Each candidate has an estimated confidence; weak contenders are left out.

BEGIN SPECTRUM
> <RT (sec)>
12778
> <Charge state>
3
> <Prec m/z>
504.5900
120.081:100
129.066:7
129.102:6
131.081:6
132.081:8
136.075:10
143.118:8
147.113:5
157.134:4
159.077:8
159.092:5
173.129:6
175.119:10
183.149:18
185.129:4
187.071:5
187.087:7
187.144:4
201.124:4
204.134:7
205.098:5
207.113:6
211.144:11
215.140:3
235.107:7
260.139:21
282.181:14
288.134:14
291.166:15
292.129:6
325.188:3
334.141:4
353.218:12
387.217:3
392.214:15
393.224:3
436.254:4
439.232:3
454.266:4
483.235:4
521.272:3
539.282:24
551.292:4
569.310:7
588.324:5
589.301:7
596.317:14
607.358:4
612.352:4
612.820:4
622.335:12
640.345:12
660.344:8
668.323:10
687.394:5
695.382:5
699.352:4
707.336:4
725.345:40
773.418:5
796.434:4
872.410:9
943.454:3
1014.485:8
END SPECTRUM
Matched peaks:
ion	m/z
y1 +K	147.113
y2 +G	204.134
y3 +S	291.166
y4 +T	392.214
y5 +F	539.282
y6 +E	668.323
y7 +G	725.345
y8 +F	872.410
y9 +A	943.454
y10 +A	1014.485
y12++ +PL	612.820
b2 +TW	288.134
b5 +PLA	569.310
b6 +A	640.345
y1-H2O	129.102
y5-H2O	521.272
y7-H2O	707.336
b5-H2O	551.292
b6-H2O	622.335
a2	260.139
a6	612.352
int LA-CO	157.134
int GE-CO	159.077
int PL-CO	183.149
int LA	185.129
int GE	187.071
int FG	205.098
int PL	211.144
int PLA	282.181
int FGE	334.141
int PLAA	353.218
F immonium	120.081
W immonium	159.092
Assignment: TWPLAAFGEFTSGK - 99%
Calculated monoisotopic mass: 1510.7456 Da; Precursor error: +1.7 ppm; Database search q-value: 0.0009

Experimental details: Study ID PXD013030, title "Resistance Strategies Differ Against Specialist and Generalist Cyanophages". The sample: organism: Synechococcus; treatment: cyanophage infection. Proteins were subjected to digestion with trypsin. Spectra were recorded on Q Exactive using HCD fragmentation.